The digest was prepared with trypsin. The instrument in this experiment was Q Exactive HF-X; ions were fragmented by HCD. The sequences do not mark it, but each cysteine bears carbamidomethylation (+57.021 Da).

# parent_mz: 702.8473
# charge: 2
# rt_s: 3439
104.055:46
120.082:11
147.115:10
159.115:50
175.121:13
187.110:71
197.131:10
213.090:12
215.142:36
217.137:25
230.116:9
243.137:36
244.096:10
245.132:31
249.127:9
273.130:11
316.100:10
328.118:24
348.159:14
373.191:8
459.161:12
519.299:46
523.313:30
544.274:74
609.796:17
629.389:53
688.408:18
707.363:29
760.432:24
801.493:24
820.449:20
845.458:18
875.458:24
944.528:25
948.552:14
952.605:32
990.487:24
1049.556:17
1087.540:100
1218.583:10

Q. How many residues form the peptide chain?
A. It has 12 residues.

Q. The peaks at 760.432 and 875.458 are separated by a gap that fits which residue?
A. The spacing comes out at 115.026. That corresponds to aspartate (D), residue mass 115.027.

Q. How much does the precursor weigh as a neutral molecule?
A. A neutral mass of 1403.680 Da follows from (m/z − 1.00728) × 2.

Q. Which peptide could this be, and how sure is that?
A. SVMPDDMPLLMR (confidence 99%)

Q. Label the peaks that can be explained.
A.
175.121  y1
629.389  y5
760.432  y6
875.458  y7
990.487  y8
1087.540  y9
544.274  y9++
1218.583  y10
609.796  y10++
187.110  b2
159.115  a2
213.090  int PD
328.118  int PDD
459.161  int MPDD
104.055  imm. M
Looks chimeric with: ELLTQLGMPFQK, 2+, precursor 702.89. Ions: y1 147.115, b2 243.137, y4 519.299, y6 707.363, y7 820.449, y9 1049.556